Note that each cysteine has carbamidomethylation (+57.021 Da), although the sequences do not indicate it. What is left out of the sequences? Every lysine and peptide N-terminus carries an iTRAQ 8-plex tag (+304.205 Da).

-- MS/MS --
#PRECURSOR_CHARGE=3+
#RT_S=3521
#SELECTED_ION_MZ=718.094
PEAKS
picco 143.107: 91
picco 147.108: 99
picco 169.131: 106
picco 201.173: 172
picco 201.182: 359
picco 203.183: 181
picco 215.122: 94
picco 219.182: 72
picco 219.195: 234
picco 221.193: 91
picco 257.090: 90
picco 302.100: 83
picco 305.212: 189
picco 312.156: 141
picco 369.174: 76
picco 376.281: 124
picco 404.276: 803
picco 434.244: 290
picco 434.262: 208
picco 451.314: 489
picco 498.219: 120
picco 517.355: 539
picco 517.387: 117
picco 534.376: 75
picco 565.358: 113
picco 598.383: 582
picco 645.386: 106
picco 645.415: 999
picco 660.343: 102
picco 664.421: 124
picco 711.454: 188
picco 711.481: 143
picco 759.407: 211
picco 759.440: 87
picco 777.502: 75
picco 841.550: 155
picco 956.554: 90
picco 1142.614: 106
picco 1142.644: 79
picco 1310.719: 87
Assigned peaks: 451.314: y1 | 598.383: y2 | 711.481: y3 | 404.276: b1 | 517.355: b2 | 645.415: b3 | 841.550: b5 | 956.554: b6 | 1142.644: b8 | 1310.719: b10-H2O | 376.281: a1 | 369.174: internal PVDG | 498.219: internal PVDGE | 305.212: tag ion
Ranking:
  VLQPVDGEVSILFK: 99%
Mods: only the fixed ones
Molecular formula: C86[13C]14H166N22[15N]2O27
Monoisotopic mass: 2151.2765 Da
Backbone bonds with an ion: 9 of 13
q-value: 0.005
Source protein: CD166 antigen (Alcam, O35112)
Species: Rattus norvegicus
Measured neutral mass: 2151.260 Da
Order taken from the database: P4-V5, G7-E8, V9-I11

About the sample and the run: Material from Rattus norvegicus was analysed. Sample details: strain: Sprague-Dawley; material: whole brain tissue; time: 24 h after surgery; mixed groups: cecal ligation and puncture sepsis and sham surgery. Protease used: trypsin. Which instrument? TripleTOF 5600.